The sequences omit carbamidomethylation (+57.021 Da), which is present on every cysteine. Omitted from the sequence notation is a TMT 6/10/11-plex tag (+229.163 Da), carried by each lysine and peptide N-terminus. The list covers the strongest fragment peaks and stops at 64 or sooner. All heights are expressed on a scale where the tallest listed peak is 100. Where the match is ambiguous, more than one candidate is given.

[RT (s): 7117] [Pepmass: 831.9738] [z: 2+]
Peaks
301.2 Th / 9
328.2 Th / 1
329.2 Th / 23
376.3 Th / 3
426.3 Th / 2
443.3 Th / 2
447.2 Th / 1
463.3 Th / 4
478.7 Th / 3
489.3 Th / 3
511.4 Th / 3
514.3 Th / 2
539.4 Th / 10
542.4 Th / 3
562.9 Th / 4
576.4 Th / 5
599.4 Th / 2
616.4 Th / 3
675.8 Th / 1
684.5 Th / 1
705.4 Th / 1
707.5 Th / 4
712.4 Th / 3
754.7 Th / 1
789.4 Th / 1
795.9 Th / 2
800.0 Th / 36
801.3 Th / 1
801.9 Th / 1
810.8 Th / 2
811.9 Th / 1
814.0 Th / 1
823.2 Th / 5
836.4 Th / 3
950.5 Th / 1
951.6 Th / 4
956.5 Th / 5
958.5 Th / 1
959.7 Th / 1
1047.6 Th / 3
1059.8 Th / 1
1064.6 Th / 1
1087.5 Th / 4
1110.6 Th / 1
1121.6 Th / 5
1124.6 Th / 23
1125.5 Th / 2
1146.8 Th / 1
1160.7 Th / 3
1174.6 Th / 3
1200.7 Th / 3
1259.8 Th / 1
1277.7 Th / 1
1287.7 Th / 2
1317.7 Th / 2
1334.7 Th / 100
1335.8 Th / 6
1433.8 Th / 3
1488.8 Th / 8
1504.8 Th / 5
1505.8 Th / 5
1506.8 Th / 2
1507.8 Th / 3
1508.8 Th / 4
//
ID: VPIPAPNEVLNDR
Conf.: 0.99
Lower-ranked matches: none
PTMs: only the fixed ones; Formula: C71[13C]4H124N19[15N]O22; Calculated monoisotopic mass: 1661.9304 Da; Precursor error: +1.6 ppm; Bonds covered: 7 of 12; Protein: pre-mRNA 3' end processing protein WDR33 (WDR33, Q9C0J8); Species: Homo sapiens; Order taken from the database: P4-A5, P6-E8, V9-L10, N11-D12
Annotation:
- a(1), 301.2
- b(1), 329.2
- b(2), 426.3
- y(8) 2+, 478.7
- a(3), 511.4
- b(3), 539.4
- y(10) 2+, 562.9
- y(5)-NH3, 599.4
- y(5), 616.4
- b(5), 707.5
- p-H2O 2+, 823.2
- y(8), 956.5
- b(8), 1047.6
- y(10), 1124.6
- y(10) M+1, 1125.5
- b(10), 1259.8
- y(12), 1334.7
- y(12) M+1, 1335.8
- b(12), 1488.8

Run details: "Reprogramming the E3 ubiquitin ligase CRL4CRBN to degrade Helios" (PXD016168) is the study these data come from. The sample originates from Homo sapiens. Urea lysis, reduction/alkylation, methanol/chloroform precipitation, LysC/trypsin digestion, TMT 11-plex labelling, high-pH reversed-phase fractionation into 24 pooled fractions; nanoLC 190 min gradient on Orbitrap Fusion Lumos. Experimental condition: run type: fraction series; strain: Jurkat; material: cells; health: T-cell acute lymphoblastic leukemia cell line; time: 4 hours; tmt channels: vehicle (DMSO) x3, ALV1 1 µM, ALV2 1 µM; fraction: 3. The protease used was trypsin. Acquisition: CID on Orbitrap Fusion Lumos. Fragments were measured at unit resolution, so match them within 0.5 m/z.